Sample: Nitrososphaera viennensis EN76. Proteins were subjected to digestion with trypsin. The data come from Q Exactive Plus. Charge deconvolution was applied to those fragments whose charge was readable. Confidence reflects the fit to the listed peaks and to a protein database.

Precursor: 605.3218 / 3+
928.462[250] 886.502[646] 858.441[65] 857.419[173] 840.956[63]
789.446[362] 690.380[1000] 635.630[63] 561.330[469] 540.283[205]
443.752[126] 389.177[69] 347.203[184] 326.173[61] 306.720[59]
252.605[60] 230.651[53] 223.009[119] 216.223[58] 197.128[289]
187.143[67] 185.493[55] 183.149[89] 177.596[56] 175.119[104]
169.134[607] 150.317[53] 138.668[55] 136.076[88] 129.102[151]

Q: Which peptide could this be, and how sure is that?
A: {"MPTPLPYGAPVETIATR": "very strong"}

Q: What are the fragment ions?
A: 136.076 is immonium Y, 169.134 is internal PV-CO, 175.119 is y1, 197.128 is internal PV, 230.651 is y4++, 326.173 is internal PVE, 347.203 is y3, 443.752 is y8++, 540.283 is b5, 561.330 is y5, 690.380 is y6, 789.446 is y7, 857.419 is b8, 886.502 is y8, 928.462 is b9

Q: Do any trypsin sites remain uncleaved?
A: No, none.

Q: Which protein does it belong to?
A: Large ribosomal subunit protein uL1 (rpl1p, A0A060HL59), residues 141 to 157.